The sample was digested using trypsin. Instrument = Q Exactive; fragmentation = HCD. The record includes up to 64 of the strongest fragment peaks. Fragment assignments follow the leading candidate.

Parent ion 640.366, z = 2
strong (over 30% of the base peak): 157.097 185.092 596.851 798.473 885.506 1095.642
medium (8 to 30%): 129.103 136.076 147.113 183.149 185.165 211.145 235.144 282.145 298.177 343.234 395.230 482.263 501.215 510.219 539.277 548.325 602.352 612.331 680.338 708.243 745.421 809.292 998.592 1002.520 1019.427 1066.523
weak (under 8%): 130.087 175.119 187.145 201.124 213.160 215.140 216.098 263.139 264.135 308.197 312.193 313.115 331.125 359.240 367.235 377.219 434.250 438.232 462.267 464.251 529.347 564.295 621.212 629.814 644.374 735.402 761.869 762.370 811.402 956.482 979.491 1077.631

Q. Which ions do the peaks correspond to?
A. {"147.11": "y1", "343.23": "y3", "602.35": "y6", "798.47": "y8", "885.51": "y9", "998.59": "y10", "1095.64": "y11", "548.33": "y11(2+)", "596.85": "y12(2+)", "185.09": "b2", "282.15": "b3", "395.23": "b4", "482.26": "b5", "735.40": "b8", "129.10": "y1-H2O", "130.09": "y1-NH3", "434.25": "y9-H2O(2+)", "1077.63": "y11-H2O", "264.14": "b3-H2O", "377.22": "b4-H2O", "464.25": "b5-H2O", "157.10": "a2", "367.24": "a4", "183.15": "int(PL-CO)", "201.12": "int(LS)", "211.15": "int(PL)", "298.18": "int(PLS)", "308.20": "int(PPL)"}

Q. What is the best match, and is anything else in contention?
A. SPPLSPVGTTPVK
Confidence: 99%
Other contenders: none found

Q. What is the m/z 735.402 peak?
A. m/z 735.402, ion b8, the first 8 residues (SPPLSPVG), charge 1+.